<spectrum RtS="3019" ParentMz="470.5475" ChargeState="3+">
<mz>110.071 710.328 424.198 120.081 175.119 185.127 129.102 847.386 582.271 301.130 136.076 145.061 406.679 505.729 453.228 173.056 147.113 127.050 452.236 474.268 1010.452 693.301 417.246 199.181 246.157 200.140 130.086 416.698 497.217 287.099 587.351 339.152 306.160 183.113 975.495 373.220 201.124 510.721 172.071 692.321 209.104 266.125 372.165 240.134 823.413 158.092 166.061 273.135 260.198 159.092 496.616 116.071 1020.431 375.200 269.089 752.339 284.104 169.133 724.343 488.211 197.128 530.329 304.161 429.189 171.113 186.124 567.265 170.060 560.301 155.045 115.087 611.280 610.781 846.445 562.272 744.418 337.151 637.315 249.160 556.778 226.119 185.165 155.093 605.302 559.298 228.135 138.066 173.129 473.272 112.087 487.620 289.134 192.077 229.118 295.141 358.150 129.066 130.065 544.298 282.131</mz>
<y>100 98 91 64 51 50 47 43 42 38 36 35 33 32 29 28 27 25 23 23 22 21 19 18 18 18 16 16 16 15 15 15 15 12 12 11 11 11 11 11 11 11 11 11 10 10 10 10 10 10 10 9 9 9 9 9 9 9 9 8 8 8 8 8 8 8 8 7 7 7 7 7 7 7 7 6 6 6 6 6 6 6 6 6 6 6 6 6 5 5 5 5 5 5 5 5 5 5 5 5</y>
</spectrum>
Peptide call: DGNIYHQEFMR
Confidence: 99%
PTMs: none | Share of listed intensity explained: 55% | Cleavages seen: 9 of 10 | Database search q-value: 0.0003 | Neutral mass: 1408.621 Da | Residues the ladder does not order: D1-G2
Annotation: 110.07: Imm-H | 112.09: Imm-R-NH3 | 120.08: Imm-F | 136.08: Imm-Y | 145.06: a(2) | 155.05: b(2)-H2O | 158.09: y(1)-NH3 | 172.07: int. GN | 173.06: b(2) | 175.12: y(1) | 200.14: int. NI-CO | 228.14: int. NI | 266.13: int. HQ | 269.09: b(3)-H2O | 273.14: int. YH-CO | 287.10: b(3) | 289.13: y(2)-NH3 | 301.13: int. YH | 306.16: y(2) | 424.20: y(6)++ | 429.19: int. YHQ | 453.23: y(3) | 497.22: y(7)-NH3++ | 505.73: y(7)++ | 562.27: y(8)++ | 582.27: y(4) | 610.78: y(9)-NH3++ | 611.28: y(9)-NH3++ M+1 | 692.32: y(5)-H2O | 693.30: y(5)-NH3 | 710.33: y(5) | 847.39: y(6) | 1010.45: y(7)

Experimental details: The peptides come from proteins digested with trypsin. The instrument in this experiment was Orbitrap Exploris 480; ions were fragmented by HCD.